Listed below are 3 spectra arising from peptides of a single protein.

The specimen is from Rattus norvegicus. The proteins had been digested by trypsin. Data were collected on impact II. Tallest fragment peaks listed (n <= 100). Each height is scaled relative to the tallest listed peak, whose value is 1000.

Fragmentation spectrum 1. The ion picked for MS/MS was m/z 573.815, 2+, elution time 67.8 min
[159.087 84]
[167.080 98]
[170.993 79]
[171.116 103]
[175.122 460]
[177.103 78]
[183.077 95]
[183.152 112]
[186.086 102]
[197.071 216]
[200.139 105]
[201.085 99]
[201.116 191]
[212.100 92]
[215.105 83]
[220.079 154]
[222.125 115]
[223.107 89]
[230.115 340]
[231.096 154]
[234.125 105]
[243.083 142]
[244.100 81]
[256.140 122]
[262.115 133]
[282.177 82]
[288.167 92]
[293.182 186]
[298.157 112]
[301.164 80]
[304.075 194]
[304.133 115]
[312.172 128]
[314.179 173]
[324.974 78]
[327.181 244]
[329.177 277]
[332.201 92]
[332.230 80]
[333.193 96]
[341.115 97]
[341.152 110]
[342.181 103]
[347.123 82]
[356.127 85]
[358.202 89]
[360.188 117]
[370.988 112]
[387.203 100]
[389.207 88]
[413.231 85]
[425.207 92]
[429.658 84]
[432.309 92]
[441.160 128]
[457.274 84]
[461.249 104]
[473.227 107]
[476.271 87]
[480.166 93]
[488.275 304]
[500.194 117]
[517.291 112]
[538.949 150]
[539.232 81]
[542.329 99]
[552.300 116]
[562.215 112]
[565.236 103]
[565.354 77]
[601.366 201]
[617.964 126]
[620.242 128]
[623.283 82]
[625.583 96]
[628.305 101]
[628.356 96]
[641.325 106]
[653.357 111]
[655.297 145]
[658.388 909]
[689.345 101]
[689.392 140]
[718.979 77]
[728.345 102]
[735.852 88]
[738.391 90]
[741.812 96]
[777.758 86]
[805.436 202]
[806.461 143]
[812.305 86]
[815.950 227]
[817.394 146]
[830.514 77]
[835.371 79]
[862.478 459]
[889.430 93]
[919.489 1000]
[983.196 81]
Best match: GGLGGFGLELAR
Estimated probability: 99%
Peak annotations:
175.122 y1
200.139 a3
342.181 b5
488.275 y4
601.366 y5
658.388 y6
862.478 y8
919.489 y9

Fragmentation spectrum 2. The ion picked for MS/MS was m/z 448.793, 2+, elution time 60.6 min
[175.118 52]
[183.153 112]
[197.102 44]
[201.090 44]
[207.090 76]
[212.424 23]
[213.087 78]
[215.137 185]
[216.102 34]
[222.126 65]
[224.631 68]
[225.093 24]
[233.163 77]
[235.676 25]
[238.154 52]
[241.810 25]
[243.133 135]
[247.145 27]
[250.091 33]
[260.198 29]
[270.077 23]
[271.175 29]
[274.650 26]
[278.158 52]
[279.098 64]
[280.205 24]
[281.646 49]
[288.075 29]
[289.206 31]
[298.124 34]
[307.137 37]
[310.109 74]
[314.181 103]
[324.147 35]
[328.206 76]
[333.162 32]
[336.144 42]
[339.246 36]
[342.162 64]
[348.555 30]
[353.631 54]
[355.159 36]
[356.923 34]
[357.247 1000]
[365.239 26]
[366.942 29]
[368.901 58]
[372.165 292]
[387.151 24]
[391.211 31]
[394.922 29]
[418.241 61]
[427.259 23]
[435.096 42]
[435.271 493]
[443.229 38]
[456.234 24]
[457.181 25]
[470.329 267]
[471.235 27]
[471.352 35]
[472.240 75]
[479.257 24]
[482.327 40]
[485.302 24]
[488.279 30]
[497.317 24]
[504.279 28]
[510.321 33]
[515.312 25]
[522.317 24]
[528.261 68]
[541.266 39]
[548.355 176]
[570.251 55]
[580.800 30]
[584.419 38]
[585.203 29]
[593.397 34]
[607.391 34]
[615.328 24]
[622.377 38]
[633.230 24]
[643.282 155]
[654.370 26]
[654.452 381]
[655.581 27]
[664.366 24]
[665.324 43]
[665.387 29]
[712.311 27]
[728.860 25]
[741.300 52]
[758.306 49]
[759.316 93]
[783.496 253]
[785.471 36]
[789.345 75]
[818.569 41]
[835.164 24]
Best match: LEALLPLK
Estimated probability: 95%
Peak annotations:
215.137 a2
243.133 b2
260.198 y2
357.247 y3
427.259 b4
470.329 y4
654.452 y6
783.496 y7

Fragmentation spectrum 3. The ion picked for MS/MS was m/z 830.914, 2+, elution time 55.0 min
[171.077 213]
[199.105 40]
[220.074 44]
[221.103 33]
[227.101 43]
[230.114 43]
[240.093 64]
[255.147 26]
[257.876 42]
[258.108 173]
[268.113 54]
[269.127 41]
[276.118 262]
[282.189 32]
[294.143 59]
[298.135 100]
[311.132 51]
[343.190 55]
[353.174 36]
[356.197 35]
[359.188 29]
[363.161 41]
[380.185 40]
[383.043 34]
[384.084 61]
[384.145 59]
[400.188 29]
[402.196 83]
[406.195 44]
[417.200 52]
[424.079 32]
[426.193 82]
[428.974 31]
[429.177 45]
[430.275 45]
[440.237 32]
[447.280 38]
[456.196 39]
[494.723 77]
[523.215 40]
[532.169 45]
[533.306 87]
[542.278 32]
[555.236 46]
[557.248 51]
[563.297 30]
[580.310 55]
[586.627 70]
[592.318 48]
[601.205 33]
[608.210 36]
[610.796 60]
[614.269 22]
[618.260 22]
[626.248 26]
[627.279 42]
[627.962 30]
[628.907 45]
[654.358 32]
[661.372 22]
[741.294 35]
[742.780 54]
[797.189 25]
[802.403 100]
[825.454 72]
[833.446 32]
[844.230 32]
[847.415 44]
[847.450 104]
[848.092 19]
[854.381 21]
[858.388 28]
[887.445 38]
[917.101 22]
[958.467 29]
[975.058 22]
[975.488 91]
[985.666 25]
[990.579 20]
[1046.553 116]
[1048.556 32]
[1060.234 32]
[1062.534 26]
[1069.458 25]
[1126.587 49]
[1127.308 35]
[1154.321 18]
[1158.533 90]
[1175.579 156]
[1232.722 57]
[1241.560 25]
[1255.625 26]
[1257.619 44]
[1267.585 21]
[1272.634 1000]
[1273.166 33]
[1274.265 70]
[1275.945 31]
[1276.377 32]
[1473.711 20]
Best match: STSIPEAQWQSSLAR
Estimated probability: 99%
Peak annotations:
171.077 b2-H2O
258.108 b3-H2O
276.118 b3
533.306 y5
661.372 y6
847.450 y7
958.467 y8-NH3
975.488 y8
1046.553 y9
1158.533 y10-NH3
1175.579 y10
1255.625 y11-NH3
1272.634 y11

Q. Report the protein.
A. Fatty acid synthase (Fasn, P12785).